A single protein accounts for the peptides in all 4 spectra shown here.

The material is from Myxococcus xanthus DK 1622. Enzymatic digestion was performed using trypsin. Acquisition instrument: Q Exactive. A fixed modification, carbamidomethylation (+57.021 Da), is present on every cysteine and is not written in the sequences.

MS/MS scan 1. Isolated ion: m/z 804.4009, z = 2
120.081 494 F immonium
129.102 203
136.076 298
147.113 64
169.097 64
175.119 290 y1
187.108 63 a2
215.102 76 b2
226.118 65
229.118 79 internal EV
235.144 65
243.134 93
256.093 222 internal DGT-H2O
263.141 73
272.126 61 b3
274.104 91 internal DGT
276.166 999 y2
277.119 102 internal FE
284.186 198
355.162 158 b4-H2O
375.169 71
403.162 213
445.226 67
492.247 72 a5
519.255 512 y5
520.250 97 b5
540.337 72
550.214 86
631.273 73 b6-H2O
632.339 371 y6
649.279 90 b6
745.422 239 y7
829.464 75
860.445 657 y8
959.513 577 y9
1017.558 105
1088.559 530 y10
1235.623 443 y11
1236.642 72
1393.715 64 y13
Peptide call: VDGTFEVDLLGADTR
Certainty: 99%

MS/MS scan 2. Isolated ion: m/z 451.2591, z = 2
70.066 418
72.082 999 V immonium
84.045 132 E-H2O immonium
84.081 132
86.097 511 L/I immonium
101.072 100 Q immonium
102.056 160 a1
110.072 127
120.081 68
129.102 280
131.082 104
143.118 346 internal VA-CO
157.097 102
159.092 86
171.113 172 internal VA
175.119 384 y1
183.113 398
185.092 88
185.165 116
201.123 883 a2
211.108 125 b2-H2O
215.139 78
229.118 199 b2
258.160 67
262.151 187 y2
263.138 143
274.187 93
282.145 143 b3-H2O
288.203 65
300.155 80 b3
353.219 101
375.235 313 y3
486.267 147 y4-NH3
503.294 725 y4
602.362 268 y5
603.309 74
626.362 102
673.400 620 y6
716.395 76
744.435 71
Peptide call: EVAVQLSR
Certainty: 99%

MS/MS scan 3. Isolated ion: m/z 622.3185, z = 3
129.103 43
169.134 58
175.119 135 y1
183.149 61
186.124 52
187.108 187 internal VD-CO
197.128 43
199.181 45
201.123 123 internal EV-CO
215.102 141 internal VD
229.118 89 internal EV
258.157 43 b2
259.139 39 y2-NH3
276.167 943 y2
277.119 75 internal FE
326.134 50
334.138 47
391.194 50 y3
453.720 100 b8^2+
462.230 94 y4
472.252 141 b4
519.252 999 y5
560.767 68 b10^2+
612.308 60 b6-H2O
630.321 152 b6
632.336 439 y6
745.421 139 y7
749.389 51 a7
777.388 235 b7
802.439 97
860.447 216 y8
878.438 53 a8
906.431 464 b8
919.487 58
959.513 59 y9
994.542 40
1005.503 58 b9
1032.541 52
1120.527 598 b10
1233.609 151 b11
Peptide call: TRVDGTFEVDLLGADTR
Certainty: 99%

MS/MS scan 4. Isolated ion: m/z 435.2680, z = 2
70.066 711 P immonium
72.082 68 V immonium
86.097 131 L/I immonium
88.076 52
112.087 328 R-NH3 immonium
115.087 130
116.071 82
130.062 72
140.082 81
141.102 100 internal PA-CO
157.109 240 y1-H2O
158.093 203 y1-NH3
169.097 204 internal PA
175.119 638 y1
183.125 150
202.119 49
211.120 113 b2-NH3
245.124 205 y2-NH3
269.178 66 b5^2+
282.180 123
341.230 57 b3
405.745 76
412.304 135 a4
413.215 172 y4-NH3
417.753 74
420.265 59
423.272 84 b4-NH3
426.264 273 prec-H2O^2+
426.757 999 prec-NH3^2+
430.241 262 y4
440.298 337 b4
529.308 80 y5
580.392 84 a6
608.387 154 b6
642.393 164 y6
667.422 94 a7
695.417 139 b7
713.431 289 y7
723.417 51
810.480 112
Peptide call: RALVPASR
Certainty: 99%

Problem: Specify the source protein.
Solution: Lipoprotein (MXAN_5297, Q1D1M5).

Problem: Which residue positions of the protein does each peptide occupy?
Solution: TRVDGTFEVDLLGADTR (59-75), VDGTFEVDLLGADTR (61-75), RALVPASR (212-219), EVAVQLSR (251-258).

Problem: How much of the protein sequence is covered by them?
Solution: The peptides cover 33 of the 343 residues, i.e. 10%.